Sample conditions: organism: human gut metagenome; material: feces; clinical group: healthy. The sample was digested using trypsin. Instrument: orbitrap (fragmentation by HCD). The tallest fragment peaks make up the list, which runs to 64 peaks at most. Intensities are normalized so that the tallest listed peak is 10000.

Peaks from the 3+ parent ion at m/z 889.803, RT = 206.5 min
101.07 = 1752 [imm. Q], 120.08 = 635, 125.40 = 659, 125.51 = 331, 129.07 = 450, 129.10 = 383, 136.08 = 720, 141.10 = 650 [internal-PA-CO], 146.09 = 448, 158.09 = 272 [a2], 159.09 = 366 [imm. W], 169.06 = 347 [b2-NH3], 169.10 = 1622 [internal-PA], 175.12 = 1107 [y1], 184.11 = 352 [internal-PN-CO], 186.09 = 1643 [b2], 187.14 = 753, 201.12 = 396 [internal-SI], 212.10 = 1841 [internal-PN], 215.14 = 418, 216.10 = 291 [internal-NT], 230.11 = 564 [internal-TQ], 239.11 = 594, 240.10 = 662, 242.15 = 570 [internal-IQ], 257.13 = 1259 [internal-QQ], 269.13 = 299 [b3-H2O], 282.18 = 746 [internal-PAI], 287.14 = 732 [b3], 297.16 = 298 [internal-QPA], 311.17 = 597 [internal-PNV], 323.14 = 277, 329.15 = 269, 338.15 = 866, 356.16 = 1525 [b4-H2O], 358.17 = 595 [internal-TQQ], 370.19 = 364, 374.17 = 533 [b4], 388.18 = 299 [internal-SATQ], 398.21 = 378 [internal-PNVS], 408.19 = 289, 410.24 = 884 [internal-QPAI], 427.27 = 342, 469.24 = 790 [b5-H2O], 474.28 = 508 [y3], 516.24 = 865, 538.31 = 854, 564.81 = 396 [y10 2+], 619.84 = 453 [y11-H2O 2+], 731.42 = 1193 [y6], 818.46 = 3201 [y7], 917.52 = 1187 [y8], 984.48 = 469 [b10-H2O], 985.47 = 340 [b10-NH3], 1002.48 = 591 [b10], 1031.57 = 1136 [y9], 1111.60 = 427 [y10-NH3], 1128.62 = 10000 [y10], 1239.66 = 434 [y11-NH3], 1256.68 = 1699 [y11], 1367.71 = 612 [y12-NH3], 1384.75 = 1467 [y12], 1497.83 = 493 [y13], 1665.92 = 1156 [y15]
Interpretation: ANTSISATQQPAIQQPNVSGTVWIR (prob. 99%)
Molecular formula: C115H187N35O38 | Intensity explained: 82% | Backbone bonds with an ion: 14 of 24 | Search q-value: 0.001 | Termini: one end was not made by the enzyme | Order not shown by the fragments: A1-N2, I5-Q10, P11-A12, G20-V22, W23-I24